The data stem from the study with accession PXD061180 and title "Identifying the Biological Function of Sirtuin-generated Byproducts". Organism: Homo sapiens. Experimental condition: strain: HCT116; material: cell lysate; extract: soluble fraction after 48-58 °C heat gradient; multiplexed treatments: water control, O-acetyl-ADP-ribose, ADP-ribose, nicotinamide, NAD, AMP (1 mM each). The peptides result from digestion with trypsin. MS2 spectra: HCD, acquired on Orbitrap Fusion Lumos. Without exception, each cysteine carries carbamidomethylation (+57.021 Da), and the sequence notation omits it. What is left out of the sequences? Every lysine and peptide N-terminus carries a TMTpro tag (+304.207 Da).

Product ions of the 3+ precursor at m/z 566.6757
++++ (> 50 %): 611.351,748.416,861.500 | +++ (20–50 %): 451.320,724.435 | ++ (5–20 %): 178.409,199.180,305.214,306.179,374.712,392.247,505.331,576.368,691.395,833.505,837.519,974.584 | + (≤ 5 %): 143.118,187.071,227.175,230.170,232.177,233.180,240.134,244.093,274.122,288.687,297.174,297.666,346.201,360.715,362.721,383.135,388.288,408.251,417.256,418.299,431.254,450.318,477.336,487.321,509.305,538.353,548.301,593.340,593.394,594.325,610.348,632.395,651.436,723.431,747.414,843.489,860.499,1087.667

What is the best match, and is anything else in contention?
- SLADGILLCK, firm, 99%

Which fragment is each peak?
187.071: AD internal, 199.180: IL-CO internal, 227.175: IL internal, 244.093: ADG internal, 274.122: LC internal, 297.666: y2-NH3 2+, 305.214: whole tag, 306.179: y2 2+, 362.721: y3 2+, 392.247: b1, 451.320: y1, 477.336: a2, 487.321: b2-H2O, 505.331: b2, 576.368: b3, 593.340: y2-H2O, 594.325: y2-NH3, 611.351: y2, 691.395: b4, 724.435: y3, 748.416: b5, 833.505: a6, 837.519: y4, 843.489: b6-H2O, 861.500: b6, 974.584: b7, 1087.667: b8